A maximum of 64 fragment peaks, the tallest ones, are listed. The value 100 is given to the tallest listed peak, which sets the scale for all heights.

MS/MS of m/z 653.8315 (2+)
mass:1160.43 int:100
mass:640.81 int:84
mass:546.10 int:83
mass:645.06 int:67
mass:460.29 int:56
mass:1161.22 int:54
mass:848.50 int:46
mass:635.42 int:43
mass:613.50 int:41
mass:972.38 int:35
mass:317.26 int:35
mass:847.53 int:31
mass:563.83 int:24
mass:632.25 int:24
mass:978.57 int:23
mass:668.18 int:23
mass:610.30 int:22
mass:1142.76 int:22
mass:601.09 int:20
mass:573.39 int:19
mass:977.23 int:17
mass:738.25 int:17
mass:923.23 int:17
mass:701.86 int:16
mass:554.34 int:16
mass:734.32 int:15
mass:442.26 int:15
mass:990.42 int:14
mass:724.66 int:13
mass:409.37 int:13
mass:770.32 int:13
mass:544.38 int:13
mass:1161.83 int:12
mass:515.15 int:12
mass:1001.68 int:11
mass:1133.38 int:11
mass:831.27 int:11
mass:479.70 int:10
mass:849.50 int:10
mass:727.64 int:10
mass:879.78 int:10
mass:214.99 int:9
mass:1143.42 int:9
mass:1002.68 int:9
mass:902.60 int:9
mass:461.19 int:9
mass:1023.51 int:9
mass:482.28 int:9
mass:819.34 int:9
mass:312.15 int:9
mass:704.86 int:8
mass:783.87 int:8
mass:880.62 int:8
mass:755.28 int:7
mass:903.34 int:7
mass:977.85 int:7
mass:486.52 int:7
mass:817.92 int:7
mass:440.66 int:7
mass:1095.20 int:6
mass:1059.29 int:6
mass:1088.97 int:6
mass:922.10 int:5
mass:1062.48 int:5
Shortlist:
1) TDLEM(+15.99)QIE(+14.02)GLK (prob. 90%)
Modified residues: oxidation on M5 and methylation on E8
Molecular formula: C55H95N13O21S
Error: -0.1 ppm
Neutral mass: 1305.648 Da
Residues whose order the peaks leave open: T1-D2, L3-E4, M5-Q6, G9-L10
Explained peaks:
b3-H2O 312.15
y3 317.26
y4-H2O or b4-NH3 442.26
y4 460.29
y4 iso1 461.19
y9^2 546.10
y5 573.39
parent-H2O^2 645.06
b6 734.32
b7 847.53
y7 848.50
y7 iso1 849.50
b8-H2O 972.38
b8 990.42
b10-NH3 1143.42
b10 1160.43

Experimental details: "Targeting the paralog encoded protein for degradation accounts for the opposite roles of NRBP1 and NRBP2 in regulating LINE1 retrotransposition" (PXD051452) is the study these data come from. Sample origin: Homo sapiens. The sample: strain: MCF-7; material: cells; extract: immunoprecipitate, in-gel trypsin digest. The enzyme used for digestion was trypsin. Fragment tolerance: 0.5 m/z.